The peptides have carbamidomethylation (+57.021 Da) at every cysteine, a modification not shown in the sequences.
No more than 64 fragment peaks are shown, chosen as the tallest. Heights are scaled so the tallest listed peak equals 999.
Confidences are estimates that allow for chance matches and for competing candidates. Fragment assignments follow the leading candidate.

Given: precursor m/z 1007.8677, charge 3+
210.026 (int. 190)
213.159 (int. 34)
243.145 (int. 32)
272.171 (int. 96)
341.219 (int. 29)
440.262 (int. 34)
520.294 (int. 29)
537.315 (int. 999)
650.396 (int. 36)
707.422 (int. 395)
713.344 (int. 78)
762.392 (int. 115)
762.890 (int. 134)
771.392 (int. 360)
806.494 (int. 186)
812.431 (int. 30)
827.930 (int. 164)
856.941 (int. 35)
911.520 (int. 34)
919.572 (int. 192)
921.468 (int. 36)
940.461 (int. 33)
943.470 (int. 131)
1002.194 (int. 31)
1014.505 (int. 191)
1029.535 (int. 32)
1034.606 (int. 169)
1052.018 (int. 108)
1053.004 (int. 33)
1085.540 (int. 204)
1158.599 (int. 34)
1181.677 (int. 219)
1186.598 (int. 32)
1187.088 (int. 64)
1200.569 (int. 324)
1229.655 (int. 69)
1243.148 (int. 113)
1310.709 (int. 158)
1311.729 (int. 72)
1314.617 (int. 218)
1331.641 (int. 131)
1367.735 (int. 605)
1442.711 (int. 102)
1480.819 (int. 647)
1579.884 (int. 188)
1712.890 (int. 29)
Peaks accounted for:
y5+: 537.32
y14+: 1480.82
y13+: 1367.74
y7+: 707.42
b14++: 771.39
b11+: 1200.57
y11+: 1181.68
b12+: 1314.62
b10+: 1085.54
y9+: 919.57
b9+: 1014.51
y15+: 1579.88
y8+: 806.49
y10+: 1034.61
b15++: 827.93
y12+: 1310.71
b14-NH3++: 762.89
b8+: 943.47
b14-H2O++: 762.39
b23++: 1243.15
b19++: 1052.02
b13+: 1442.71
y2+: 272.17
b13-NH3++: 713.34
y6+: 650.40
b2+: 213.16
y17++: 911.52
y4+: 440.26
int NK: 243.15
b22++: 1186.60
precursor-NH3+++: 1002.19
b7+: 812.43
b3+: 341.22
y5-NH3+: 520.29
Potential peptides:
1. VLQGEREMAADNKVLGEFDLVGIPPAPR | 99%
Modified residues: none
Formula: C133H217N37O41S
Mass error: +2.0 ppm
Cleavages seen: 21 of 27
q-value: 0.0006
Observed mass: 3020.581 Da

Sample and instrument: Sample: Arabidopsis thaliana. Sample conditions: material: purified mitochondria from flowers; dose: 100 mM KCl. Proteins were digested with trypsin. These spectra were measured on Q Exactive.